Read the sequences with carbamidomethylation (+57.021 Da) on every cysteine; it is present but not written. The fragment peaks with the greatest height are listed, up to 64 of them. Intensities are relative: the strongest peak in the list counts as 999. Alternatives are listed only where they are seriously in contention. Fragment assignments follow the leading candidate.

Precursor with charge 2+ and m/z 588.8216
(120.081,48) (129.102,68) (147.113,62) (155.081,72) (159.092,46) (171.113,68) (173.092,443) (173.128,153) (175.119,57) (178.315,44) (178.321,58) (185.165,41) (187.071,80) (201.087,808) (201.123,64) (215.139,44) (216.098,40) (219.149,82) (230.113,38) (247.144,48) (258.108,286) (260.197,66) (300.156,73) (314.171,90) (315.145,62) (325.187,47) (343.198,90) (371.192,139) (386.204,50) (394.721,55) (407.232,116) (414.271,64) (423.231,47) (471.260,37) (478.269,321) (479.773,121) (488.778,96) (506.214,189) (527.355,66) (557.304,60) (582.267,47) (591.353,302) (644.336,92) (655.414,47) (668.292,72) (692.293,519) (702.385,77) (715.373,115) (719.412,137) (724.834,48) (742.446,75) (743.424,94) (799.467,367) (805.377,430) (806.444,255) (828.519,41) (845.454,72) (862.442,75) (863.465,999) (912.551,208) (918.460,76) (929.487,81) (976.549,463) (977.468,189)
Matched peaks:
* 147.113 = y1
* 260.197 = y2
* 407.232 = y3
* 478.269 = y4
* 591.353 = y5
* 719.412 = y6
* 806.444 = y7
* 863.465 = y8
* 976.549 = y9
* 488.778 = y9++
* 201.087 = b2
* 314.171 = b3
* 371.192 = b4
* 129.102 = y1-H2O
* 414.271 = y4-CH4SO
* 527.355 = y5-CH4SO
* 655.414 = y6-CH4SO
* 702.385 = y6-NH3
* 742.446 = y7-CH4SO
* 394.721 = y7-H2O++
* 799.467 = y8-CH4SO
* 845.454 = y8-H2O
* 423.231 = y8-H2O++
* 912.551 = y9-CH4SO
* 479.773 = y9-H2O++
* 173.092 = a2
* 343.198 = a4
* 171.113 = int LG
* 216.098 = int SQ
* 300.156 = int ELG
* 386.204 = int LGSQ
Match: AELGSQLAM[Oxidation]LK (confidence 0.99)
Modifications: oxidation on M9
Error: +5.6 ppm
Explained intensity: 63%
Order not fixed by the main ion series: A1-E2
Probably mixed in: ADALLWCNGR [z=2] - y1 175.119, b2 187.071, b3 258.108, y4 506.214, y5 692.293, y6 805.377, y7 918.460

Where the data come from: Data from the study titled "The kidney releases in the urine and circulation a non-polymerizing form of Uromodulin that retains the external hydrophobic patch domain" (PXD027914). Proteolysis: trypsin. Fragmentation used: HCD.